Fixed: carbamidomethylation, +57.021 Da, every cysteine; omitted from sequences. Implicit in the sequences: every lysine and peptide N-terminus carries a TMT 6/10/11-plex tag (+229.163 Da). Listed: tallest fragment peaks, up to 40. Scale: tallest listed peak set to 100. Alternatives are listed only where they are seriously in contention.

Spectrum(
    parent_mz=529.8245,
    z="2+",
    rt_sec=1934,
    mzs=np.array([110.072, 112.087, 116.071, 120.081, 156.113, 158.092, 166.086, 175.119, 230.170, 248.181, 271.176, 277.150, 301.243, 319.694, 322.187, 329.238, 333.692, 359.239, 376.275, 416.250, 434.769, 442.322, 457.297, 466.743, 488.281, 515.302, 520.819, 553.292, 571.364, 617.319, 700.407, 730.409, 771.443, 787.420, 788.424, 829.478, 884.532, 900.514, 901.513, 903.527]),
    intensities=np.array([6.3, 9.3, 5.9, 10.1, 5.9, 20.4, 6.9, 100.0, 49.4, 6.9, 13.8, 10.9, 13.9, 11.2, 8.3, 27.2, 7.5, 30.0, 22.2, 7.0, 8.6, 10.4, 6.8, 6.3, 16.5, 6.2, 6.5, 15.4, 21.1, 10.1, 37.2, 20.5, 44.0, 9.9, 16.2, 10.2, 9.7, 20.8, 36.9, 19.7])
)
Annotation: 112.087 = imm. R-NH3, 158.092 = y1-NH3, 175.119 = y1, 230.170 = tag ion, 271.176 = y2-NH3, 301.243 = a1, 329.238 = b1, 359.239 = y3, 442.322 = b2, 488.281 = y4, 520.819 = p-H2O^2, 571.364 = b3, 617.319 = y5, 700.407 = b4, 730.409 = y6, 771.443 = b5, 884.532 = b6
Best match: VLEEALR, high
Calculated mass: 1057.6334 Da
Precursor mass error: +0.9 ppm
Bond coverage: 6 of 6
Residues whose order the peaks leave open: none

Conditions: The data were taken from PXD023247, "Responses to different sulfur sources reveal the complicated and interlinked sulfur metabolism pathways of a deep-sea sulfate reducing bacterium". Sample species: Oceanidesulfovibrio marinus. The sample: run type: fraction series; strain: CS1; material: cells. Peptides were produced with trypsin as the protease. MS2 spectra: HCD, acquired on Q Exactive Plus.